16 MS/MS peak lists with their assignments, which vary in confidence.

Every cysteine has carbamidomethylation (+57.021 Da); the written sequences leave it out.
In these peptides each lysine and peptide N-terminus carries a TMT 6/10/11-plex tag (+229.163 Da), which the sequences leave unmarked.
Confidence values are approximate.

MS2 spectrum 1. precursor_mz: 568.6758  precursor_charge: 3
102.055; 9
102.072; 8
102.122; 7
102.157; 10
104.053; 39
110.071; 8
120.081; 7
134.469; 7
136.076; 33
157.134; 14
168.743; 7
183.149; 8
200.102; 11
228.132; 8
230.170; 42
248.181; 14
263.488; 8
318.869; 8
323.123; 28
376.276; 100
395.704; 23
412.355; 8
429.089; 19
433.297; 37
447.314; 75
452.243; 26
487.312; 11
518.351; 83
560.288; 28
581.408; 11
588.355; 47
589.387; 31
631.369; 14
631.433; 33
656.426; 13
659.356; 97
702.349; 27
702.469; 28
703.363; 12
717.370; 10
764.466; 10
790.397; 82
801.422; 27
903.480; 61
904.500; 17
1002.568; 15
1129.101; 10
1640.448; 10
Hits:
1) DTNVMLVALAAK (99%)
Backbone bonds with an ion: 9 of 11; Protein: Cytoskeleton-associated protein 5 (Ckap5, A0A8I6ALB1); Residues: 331-342; Protein's organism: Rattus norvegicus
Fragment ions:
376.276	y1
447.314	y2
518.351	y3
631.433	y4
702.469	y5
560.288	b3
659.356	b4
790.397	b5
903.480	b6
104.053	imm(M)
230.170	whole tag

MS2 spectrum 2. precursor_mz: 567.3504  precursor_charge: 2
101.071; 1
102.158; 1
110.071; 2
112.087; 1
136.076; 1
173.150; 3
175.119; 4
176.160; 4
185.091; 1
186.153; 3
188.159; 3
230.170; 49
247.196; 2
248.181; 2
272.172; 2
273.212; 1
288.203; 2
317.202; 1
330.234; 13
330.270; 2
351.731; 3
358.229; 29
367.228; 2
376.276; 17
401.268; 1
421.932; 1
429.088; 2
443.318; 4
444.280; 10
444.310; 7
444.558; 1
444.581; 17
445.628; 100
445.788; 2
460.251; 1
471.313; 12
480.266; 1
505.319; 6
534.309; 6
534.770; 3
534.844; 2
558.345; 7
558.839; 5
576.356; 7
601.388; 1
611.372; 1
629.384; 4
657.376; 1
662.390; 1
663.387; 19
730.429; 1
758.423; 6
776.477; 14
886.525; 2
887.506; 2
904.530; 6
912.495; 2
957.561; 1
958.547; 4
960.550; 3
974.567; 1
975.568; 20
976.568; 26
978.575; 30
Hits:
1) SGLAAEK (85%)
Backbone bonds with an ion: 4 of 6; Protein: Cytoskeleton-associated protein 5 (Ckap5, A0A8I6ALB1); Residues: 505-511; Protein's organism: Rattus norvegicus
Fragment ions:
376.276	y1
505.319	y2
576.356	y3
317.202	b1
558.345	b4
629.384	b5
758.423	b6
611.372	b5-H2O
601.388	a5
730.429	a6
558.839	parent-NH3²⁺
230.170	whole tag

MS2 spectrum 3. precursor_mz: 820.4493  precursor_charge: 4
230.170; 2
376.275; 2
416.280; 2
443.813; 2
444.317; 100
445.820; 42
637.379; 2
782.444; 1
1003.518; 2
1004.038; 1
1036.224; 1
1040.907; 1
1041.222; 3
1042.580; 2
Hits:
1) AEGQSLTKPETDKEQESEVEK (60%)
Fragment ions:
376.275	y1
782.444	y9²⁺
1003.518	y13²⁺
637.379	b8²⁺
230.170	whole tag

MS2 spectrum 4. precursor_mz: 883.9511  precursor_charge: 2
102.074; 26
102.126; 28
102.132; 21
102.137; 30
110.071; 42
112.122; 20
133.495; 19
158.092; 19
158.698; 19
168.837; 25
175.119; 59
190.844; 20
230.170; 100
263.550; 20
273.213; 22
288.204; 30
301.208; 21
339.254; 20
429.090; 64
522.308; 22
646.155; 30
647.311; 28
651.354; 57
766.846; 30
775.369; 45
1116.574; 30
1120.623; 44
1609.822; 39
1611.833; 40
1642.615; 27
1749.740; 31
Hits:
1) ACADAGLLDESFLR (99%)
Backbone bonds with an ion: 7 of 13; Protein: Ubiquitin conjugation factor E4 (Ube4b, A0A8I6GAW9); Residues: 914-927; Protein's organism: Rattus norvegicus
Fragment ions:
175.119	y1
288.204	y2
522.308	y4
651.354	y5
1120.623	y10
301.208	b1
647.311	b4
775.369	b6
1116.574	b9
158.092	y1-NH3
273.213	a1
230.170	whole tag

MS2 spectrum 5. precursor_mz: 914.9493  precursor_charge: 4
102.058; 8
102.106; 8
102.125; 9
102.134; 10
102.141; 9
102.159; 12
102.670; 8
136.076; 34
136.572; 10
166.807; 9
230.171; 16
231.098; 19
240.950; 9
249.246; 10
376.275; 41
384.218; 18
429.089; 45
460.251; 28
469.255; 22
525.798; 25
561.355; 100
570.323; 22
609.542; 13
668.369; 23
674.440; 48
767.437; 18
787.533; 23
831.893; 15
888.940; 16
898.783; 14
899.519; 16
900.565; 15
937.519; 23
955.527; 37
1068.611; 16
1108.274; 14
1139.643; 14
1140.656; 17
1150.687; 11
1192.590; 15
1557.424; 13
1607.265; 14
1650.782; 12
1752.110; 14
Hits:
1) FAGYVTSIAATELEDDDDDYSSSTSLLGQK (90%)
Backbone bonds with an ion: 9 of 29
Fragment ions:
376.275	y1
561.355	y3
674.440	y4
787.533	y5
668.369	b4
767.437	b5
955.527	b7
1068.611	b8
1139.643	b9
937.519	b7-H2O
231.098	internal TE
102.058	imm(E)
136.076	imm(Y)
230.171	whole tag
1140.656	b9 iso1

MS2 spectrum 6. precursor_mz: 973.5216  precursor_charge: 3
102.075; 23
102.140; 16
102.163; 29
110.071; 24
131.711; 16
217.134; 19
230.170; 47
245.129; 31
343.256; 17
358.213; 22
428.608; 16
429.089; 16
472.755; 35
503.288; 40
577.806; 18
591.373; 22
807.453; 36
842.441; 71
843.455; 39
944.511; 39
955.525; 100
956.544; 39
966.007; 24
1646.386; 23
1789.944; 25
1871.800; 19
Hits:
1) LCPGGQLPFLLYGTEVHTDTNK (90%)
Backbone bonds with an ion: 7 of 21
Fragment ions:
591.373	y3
807.453	y5
944.511	y6
472.755	y6²⁺
343.256	b1
503.288	b2
842.441	b6
955.525	b7
577.806	y8-H2O²⁺
217.134	internal PF-CO
245.129	internal PF
358.213	internal LPF
110.071	imm(H)
230.170	whole tag

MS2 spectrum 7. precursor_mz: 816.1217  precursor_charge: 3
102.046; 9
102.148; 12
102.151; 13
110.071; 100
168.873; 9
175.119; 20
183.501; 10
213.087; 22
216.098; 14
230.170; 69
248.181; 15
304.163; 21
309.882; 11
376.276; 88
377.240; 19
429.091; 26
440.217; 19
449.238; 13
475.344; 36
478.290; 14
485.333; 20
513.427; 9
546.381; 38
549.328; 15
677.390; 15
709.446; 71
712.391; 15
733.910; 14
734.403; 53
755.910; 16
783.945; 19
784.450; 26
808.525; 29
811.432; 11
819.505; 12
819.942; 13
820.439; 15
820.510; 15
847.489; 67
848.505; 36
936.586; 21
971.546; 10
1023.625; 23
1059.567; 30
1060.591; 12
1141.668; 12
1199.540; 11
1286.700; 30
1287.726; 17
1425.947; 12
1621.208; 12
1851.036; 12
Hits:
1) FTAQGLPDLNHSQVYAVK (99%)
Backbone bonds with an ion: 15 of 17; Protein: Regulator of nonsense transcripts 1 (Upf1, A0A0U1RS25); Residues: 469-486; Protein's organism: Rattus norvegicus
Fragment ions:
376.276	y1
475.344	y2
546.381	y3
709.446	y4
808.525	y5
936.586	y6
377.240	b1
478.290	b2
549.328	b3
677.390	b4
734.403	b5
847.489	b6
1059.567	b8
1286.700	b10
712.391	b11²⁺
755.910	b12²⁺
819.942	b13²⁺
213.087	internal PD
216.098	internal SQ
440.217	internal PDLN
110.071	imm(H)
230.170	whole tag
820.439	b13²⁺ iso1

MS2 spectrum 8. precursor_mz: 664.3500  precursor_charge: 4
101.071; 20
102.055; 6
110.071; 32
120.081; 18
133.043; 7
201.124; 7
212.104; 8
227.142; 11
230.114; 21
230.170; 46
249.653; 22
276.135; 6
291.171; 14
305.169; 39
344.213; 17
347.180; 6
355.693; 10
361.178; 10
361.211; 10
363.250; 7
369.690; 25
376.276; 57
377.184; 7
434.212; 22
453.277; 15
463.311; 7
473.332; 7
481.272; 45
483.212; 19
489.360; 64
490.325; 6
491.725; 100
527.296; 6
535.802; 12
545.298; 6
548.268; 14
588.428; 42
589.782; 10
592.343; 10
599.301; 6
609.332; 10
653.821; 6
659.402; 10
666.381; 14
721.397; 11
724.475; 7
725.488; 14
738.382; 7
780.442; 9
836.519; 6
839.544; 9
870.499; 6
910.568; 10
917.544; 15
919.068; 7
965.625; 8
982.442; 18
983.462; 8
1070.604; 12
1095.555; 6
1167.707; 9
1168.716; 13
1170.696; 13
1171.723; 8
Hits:
1) NHQEEDLTQFLCANHVLK (99%)
Backbone bonds with an ion: 14 of 17; Protein: Protein canopy homolog 3 (Cnpy3, G3V828); Residues: 267-284; Protein's organism: Rattus norvegicus
Fragment ions:
376.276	y1
489.360	y2
588.428	y3
725.488	y4
363.250	y4²⁺
910.568	y6
1070.604	y7
535.802	y7²⁺
592.343	y8²⁺
344.213	b1
481.272	b2
609.332	b3
305.169	b3²⁺
369.690	b4²⁺
434.212	b5²⁺
982.442	b6
491.725	b6²⁺
548.268	b7²⁺
721.397	y10-NH3²⁺
361.178	b4-NH3²⁺
483.212	b6-NH3²⁺
589.782	b8-H2O²⁺
653.821	b9-H2O²⁺
453.277	a2
212.104	internal TQ-H2O
230.114	internal TQ
276.135	internal QF
377.184	internal TQF
101.071	imm(Q)
102.055	imm(E)
110.071	imm(H)
120.081	imm(F)
133.043	imm(C(cam))
230.170	whole tag

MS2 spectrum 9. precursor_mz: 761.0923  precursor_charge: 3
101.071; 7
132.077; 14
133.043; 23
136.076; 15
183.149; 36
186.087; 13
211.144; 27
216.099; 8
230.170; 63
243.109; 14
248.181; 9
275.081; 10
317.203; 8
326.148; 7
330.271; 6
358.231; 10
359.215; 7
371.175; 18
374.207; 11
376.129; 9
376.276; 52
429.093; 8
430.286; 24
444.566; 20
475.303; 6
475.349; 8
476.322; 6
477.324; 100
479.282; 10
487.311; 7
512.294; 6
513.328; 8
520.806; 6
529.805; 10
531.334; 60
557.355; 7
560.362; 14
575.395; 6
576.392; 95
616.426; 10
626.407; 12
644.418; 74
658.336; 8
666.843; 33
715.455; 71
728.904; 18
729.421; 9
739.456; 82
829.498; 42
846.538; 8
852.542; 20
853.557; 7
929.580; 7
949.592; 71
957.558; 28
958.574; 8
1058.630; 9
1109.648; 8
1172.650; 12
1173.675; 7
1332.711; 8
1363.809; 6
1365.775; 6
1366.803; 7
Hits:
1) SITIANQTNCPLYVTK (99%)
Backbone bonds with an ion: 14 of 15; Protein: Dihydropyrimidinase-related protein 2 (Dpysl2, P47942); Residues: 239-254; Protein's organism: Rattus norvegicus
Fragment ions:
376.276	y1
477.324	y2
576.392	y3
739.456	y4
852.542	y5
949.592	y6
475.303	y6²⁺
317.203	b1
430.286	b2
531.334	b3
644.418	b4
715.455	b5
829.498	b6
957.558	b7
1172.650	b9
513.328	b3-H2O
626.407	b4-H2O
616.426	a4
183.149	internal PL-CO
186.087	internal AN
211.144	internal PL
216.099	internal TN
243.109	internal NQ
275.081	internal NC
371.175	internal CPL
374.207	internal PLY
376.129	internal TNC
101.071	imm(Q)
133.043	imm(C(cam))
136.076	imm(Y)
230.170	whole tag

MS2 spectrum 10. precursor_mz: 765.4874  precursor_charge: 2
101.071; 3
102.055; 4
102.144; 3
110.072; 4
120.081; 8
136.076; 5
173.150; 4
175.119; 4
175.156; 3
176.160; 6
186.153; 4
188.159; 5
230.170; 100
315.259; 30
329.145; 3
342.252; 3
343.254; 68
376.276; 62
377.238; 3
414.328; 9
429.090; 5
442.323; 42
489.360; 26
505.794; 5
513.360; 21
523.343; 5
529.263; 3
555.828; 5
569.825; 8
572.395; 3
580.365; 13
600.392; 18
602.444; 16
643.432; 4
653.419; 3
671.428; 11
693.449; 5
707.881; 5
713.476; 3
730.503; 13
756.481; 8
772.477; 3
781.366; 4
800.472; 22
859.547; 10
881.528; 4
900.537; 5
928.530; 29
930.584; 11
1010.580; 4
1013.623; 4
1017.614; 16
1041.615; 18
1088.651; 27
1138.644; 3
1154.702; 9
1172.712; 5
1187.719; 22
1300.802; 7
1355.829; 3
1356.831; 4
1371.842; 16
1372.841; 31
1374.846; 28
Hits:
1) LVASAEQLLK (99%)
Backbone bonds with an ion: 9 of 9
Fragment ions:
376.276	y1
489.360	y2
602.444	y3
730.503	y4
859.547	y5
930.584	y6
1017.614	y7
1088.651	y8
1187.719	y9
343.254	b1
442.323	b2
513.360	b3
600.392	b4
671.428	b5
800.472	b6
928.530	b7
1041.615	b8
1154.702	b9
713.476	y4-NH3
653.419	b5-H2O
315.259	a1
414.328	a2
572.395	a4
643.432	a5
772.477	a6
900.537	a7
1013.623	a8
756.481	parent-H2O²⁺
329.145	internal AEQ
101.071	imm(Q)
102.055	imm(E)
230.170	whole tag

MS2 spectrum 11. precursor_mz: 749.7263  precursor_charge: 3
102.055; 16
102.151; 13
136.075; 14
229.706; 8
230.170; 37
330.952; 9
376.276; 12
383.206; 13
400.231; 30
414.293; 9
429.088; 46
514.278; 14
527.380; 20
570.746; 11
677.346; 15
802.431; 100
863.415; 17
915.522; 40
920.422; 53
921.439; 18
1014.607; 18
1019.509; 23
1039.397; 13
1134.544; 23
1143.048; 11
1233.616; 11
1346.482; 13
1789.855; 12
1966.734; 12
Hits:
1) LALCDIVVDVGGEYNPQR (99%)
Backbone bonds with an ion: 12 of 17
Fragment ions:
400.231	y3
514.278	y4
677.346	y5
863.415	y7
920.422	y8
1019.509	y9
1134.544	y10
1233.616	y11
414.293	b2
527.380	b3
802.431	b5
915.522	b6
1014.607	b7
383.206	y3-NH3
102.055	imm(E)
136.075	imm(Y)
230.170	whole tag

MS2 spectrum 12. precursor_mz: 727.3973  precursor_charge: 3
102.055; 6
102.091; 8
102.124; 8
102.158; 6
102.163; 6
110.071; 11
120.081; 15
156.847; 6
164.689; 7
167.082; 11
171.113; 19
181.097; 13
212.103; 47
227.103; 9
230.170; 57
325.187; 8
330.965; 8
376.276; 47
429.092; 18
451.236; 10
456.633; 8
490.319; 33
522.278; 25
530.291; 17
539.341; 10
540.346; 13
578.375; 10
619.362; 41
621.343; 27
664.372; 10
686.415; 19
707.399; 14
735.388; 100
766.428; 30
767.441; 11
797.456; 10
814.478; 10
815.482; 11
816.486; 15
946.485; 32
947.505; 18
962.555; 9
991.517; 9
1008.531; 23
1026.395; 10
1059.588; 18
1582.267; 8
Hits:
1) YEVNPNLINQFENK (99%)
Backbone bonds with an ion: 9 of 13; Protein: CTP synthase 2 (Ctps2, Q5U2N0); Residues: 482-495; Protein's organism: Rattus norvegicus
Fragment ions:
376.276	y1
490.319	y2
619.362	y3
766.428	y4
1008.531	y6
522.278	b2
621.343	b3
735.388	b4
946.485	b6
212.103	internal NP
325.187	internal PNL
102.055	imm(E)
120.081	imm(F)
230.170	whole tag

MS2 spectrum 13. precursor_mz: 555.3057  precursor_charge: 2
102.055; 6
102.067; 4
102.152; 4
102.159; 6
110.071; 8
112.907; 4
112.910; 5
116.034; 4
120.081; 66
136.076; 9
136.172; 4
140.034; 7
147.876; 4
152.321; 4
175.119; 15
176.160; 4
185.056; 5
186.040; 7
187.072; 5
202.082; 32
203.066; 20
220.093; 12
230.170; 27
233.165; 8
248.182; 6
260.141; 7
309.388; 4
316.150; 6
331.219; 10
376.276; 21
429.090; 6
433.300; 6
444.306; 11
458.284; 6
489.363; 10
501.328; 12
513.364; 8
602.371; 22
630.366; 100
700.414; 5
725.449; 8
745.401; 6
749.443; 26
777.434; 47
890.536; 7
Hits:
1) TLGEFLNS (99%)
Backbone bonds with an ion: 6 of 7; Protein: Non-SMC condensin II complex, subunit G2 (Ncapg2, A0ABK0LVF6); Residues: 1156-1163; Protein's organism: Rattus norvegicus
Fragment ions:
220.093	y2
331.219	b1
444.306	b2
501.328	b3
630.366	b4
777.434	b5
890.536	b6
202.082	y2-H2O
203.066	y2-NH3
316.150	y3-NH3
602.371	a4
749.443	a5
187.072	internal GE
102.055	imm(E)
120.081	imm(F)
230.170	whole tag

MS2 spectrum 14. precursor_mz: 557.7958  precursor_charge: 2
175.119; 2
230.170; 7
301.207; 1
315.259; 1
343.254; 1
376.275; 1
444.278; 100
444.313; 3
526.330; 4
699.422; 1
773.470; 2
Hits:
1) SYGFNAAR (60%)
Fragment ions:
175.119	y1
230.170	whole tag

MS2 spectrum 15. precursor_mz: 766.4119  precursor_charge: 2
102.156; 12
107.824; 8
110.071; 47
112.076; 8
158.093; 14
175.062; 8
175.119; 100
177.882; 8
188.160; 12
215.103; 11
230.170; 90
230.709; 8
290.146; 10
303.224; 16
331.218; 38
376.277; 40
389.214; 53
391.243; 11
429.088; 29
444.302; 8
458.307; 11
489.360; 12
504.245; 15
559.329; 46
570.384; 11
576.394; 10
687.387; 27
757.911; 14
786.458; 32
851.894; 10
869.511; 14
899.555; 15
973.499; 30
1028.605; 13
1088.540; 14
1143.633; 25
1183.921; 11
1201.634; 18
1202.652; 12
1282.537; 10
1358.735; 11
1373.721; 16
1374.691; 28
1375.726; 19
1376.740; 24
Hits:
1) TLDQVLEDVDR (99%)
Backbone bonds with an ion: 9 of 10; Protein: Metaxin 2 (Mtx2, A0A8I5ZX94); Residues: 178-188; Protein's organism: Rattus norvegicus
Fragment ions:
175.119	y1
290.146	y2
389.214	y3
504.245	y4
973.499	y8
331.218	b1
444.302	b2
559.329	b3
687.387	b4
786.458	b5
158.093	y1-NH3
303.224	a1
215.103	internal DV
230.170	whole tag

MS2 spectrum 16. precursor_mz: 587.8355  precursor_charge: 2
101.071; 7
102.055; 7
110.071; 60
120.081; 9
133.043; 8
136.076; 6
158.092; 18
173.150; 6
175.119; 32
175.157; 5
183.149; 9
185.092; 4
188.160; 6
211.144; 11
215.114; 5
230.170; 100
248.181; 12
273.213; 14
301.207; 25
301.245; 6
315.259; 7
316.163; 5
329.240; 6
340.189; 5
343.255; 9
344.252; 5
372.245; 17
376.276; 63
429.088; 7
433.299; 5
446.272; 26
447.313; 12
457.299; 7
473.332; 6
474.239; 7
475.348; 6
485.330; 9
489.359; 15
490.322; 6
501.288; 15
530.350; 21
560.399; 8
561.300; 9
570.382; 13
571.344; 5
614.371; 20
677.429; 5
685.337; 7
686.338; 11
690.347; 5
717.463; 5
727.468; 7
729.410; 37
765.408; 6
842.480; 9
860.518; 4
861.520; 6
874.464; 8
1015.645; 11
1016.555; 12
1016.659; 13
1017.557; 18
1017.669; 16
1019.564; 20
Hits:
1) AALEDLTGR (99%)
Backbone bonds with an ion: 7 of 8; Protein: Kinectin 1 (Ktn1, A0A8I6A4W2); Residues: 883-891; Protein's organism: Rattus norvegicus
Fragment ions:
175.119	y1
446.272	y4
561.300	y5
690.347	y6
874.464	y8
301.207	b1
372.245	b2
485.330	b3
614.371	b4
842.480	b6
158.092	y1-NH3
215.114	y2-NH3
316.163	y3-NH3
273.213	a1
344.252	a2
102.055	imm(E)
230.170	whole tag

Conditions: Sample origin: Rattus norvegicus. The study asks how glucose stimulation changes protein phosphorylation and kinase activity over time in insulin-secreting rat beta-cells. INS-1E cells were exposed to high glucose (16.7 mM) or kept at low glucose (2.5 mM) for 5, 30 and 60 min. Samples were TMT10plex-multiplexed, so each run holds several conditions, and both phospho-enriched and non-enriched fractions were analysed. Digest: trypsin. The mass spectrometer used for acquisition was LTQ Orbitrap Elite.